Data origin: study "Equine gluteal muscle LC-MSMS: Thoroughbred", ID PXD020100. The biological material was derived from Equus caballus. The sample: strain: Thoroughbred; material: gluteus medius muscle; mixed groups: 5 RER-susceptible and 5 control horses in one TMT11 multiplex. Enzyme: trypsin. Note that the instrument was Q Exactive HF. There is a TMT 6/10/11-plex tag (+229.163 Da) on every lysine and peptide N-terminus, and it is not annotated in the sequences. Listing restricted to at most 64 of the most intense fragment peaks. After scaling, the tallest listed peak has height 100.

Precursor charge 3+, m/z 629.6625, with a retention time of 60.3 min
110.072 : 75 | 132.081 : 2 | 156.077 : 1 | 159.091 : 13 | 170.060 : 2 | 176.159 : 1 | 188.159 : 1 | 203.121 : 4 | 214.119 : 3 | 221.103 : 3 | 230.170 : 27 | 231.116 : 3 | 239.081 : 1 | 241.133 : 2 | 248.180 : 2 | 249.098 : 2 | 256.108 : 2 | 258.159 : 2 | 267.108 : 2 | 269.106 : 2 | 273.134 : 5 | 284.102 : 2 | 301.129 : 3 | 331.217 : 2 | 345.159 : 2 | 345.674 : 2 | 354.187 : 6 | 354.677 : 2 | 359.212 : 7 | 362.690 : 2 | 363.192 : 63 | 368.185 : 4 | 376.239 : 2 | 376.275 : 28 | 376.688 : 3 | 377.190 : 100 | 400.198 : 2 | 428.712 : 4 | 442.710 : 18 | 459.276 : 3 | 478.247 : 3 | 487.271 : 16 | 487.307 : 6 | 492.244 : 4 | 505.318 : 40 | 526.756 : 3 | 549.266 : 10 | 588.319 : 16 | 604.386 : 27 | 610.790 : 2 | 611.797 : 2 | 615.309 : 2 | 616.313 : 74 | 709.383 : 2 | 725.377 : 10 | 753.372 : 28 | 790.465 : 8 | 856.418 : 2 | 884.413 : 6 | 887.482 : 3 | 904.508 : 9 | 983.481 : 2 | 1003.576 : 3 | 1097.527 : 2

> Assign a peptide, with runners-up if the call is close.
EQEHMVNWVEK
Certainty: 0.99
Close rivals: none

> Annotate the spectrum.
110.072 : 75 [H immonium] | 132.081 : 2 [n/a] | 156.077 : 1 [n/a] | 159.091 : 13 [W immonium] | 170.060 : 2 [n/a] | 176.159 : 1 [n/a] | 188.159 : 1 [n/a] | 203.121 : 4 [int MV-CO] | 214.119 : 3 [int VN] | 221.103 : 3 [n/a] | 230.170 : 27 [tag ion] | 231.116 : 3 [int MV] | 239.081 : 1 [n/a] | 241.133 : 2 [n/a] | 248.180 : 2 [n/a] | 249.098 : 2 [int EH-H2O] | 256.108 : 2 [n/a] | 258.159 : 2 [n/a] | 267.108 : 2 [int EH] | 269.106 : 2 [int HM] | 273.134 : 5 [int NW-CO] | 284.102 : 2 [n/a] | 301.129 : 3 [int NW] | 331.217 : 2 [a1] | 345.159 : 2 [int MVN] | 345.674 : 2 [n/a] | 354.187 : 6 [n/a] | 354.677 : 2 [n/a] | 359.212 : 7 [b1] | 362.690 : 2 [n/a] | 363.192 : 63 [n/a] | 368.185 : 4 [b4-H2O++] | 376.239 : 2 [n/a] | 376.275 : 28 [y1] | 376.688 : 3 [n/a] | 377.190 : 100 [b4++] | 400.198 : 2 [int VNW] | 428.712 : 4 [n/a] | 442.710 : 18 [b5++] | 459.276 : 3 [a2] | 478.247 : 3 [n/a] | 487.271 : 16 [b2] | 487.307 : 6 [y2-H2O] | 492.244 : 4 [b6++] | 505.318 : 40 [y2] | 526.756 : 3 [n/a] | 549.266 : 10 [b7++] | 588.319 : 16 [a3] | 604.386 : 27 [y3] | 610.790 : 2 [n/a] | 611.797 : 2 [n/a] | 615.309 : 2 [n/a] | 616.313 : 74 [b3] | 709.383 : 2 [n/a] | 725.377 : 10 [a4] | 753.372 : 28 [b4] | 790.465 : 8 [y4] | 856.418 : 2 [a5] | 884.413 : 6 [b5] | 887.482 : 3 [y5-NH3] | 904.508 : 9 [y5] | 983.481 : 2 [b6] | 1003.576 : 3 [y6] | 1097.527 : 2 [b7]